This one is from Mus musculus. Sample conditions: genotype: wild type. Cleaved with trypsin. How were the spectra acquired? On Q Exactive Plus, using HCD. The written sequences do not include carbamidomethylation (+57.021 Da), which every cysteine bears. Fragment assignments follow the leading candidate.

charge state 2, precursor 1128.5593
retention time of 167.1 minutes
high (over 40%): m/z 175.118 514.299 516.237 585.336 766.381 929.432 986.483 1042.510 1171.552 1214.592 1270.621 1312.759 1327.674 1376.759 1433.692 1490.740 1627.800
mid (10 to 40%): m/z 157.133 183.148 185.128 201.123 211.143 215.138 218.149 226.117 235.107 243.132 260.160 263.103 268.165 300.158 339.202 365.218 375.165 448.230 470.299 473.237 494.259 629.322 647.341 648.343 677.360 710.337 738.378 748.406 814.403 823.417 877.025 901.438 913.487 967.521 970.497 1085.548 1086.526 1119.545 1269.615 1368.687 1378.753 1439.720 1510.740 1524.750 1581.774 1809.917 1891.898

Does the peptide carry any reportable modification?
Negative.

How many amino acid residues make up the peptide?
It has 19 residues.

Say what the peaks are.
y2 (218.149), y3 (365.218), y4 (494.259), y6 (710.337), y7 (823.417), y8 (986.483), y9 (1085.548), y10 (1214.592), y11 (1327.674), y12 (1490.740), y13 (1627.800), y13²⁺ (814.403), b2 (185.128), b5 (516.237), b6 (629.322), b7 (766.381), b8 (929.432), b9 (1042.510), b10 (1171.552), b11 (1270.621), b12 (1433.692), b16 (1891.898), y2-NH3 (201.123), a2 (157.133), a7 (738.378), a8 (901.438), parent-H2O²⁺ (1119.545), int. LT (215.138), int. EL (243.132)

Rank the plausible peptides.
#1 AISDELHYLEVYLTDEFAK - 99%

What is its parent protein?
Vacuolar protein sorting-associated protein 35 (Vps35, Q9EQH3), residues 69 to 87.

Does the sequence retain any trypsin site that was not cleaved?
No missed sites.

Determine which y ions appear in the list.
y2, y3, y4, y6, y7, y8, y9, y10, y11, y12 and y13.